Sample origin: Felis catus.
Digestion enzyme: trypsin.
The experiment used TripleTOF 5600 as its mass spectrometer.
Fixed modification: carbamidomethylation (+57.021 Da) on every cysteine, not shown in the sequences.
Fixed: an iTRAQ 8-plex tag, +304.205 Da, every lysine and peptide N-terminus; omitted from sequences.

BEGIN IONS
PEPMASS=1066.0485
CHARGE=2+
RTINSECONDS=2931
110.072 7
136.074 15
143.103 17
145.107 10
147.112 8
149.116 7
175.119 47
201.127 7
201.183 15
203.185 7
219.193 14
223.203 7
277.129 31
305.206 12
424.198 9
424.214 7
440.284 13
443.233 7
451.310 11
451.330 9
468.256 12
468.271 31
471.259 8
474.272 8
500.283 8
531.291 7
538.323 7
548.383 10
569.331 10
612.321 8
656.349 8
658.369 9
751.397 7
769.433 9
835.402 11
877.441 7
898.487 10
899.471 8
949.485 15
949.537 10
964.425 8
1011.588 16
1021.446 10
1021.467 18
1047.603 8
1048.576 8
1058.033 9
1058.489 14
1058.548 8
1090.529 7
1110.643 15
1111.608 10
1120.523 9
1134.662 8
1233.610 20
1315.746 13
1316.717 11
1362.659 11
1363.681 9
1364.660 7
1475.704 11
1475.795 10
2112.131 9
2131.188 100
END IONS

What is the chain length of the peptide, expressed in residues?
Length: 16 residues.

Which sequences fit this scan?
  YTSIELVGEMSEVVDR [99%]

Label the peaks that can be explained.
136.074 is imm Y | 175.119 is y1+ | 440.284 is a1+ | 468.271 is b1+ | 471.259 is y4-NH3+ | 569.331 is b2+ | 656.349 is b3+ | 769.433 is b4+ | 835.402 is y7+ | 898.487 is b5+ | 964.425 is y8+ | 1021.467 is y9+ | 1110.643 is b7+ | 1120.523 is y10+ | 1233.610 is y11+ | 1362.659 is y12+

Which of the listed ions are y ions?
y1, y7, y8, y9, y10, y11 and y12.